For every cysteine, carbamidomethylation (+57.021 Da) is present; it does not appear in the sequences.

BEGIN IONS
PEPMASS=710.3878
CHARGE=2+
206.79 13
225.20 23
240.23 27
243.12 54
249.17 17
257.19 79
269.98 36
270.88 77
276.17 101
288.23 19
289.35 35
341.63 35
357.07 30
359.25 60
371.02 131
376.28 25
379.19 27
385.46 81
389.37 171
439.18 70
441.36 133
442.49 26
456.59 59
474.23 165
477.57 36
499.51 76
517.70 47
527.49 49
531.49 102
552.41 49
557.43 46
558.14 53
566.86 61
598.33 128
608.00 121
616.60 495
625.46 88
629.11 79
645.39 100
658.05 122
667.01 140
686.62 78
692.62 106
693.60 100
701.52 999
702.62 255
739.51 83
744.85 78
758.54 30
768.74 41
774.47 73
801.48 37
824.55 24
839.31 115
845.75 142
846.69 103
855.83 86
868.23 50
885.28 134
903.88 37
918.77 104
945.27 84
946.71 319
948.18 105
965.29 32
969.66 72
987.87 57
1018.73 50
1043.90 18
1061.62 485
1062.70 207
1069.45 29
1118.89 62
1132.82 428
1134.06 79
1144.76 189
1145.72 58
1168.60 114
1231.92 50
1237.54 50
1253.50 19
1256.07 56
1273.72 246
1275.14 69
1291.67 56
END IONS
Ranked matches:
1. STVADTSIQKLEK: very strong
Elemental formula: C60H106N16O23
Calculated mass: 1418.7617 Da
Error: -0.4 ppm
Intensity explained: 55%
Protein match: Synaptotagmin-like protein 2 (SYTL2, Q9HCH5)
Taxon: Homo sapiens
Precursor neutral mass: 1418.761 Da
Order taken from the database: S7-I8, Q9-K10
Peak identities:
276.17,y2
288.23,b3
359.25,b4
371.02,y6-H2O(2+)
389.37,y3
474.23,b5
499.51,y4-H2O
531.49,y9(2+)
557.43,b6-H2O
616.60,y11(2+)
645.39,y5
658.05,y12-H2O(2+)
667.01,y12(2+)
701.52,parent-H2O(2+)
845.75,y7
946.71,y8
1061.62,y9
1062.70,y9 13C
1132.82,y10
1144.76,b11
1145.72,b11 13C
1231.92,y11
1273.72,b12

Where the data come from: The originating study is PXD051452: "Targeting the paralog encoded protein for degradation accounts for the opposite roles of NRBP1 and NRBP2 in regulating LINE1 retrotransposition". Species: Homo sapiens. Enzymatic digestion was performed using trypsin. Fragment tolerance: 0.5 m/z.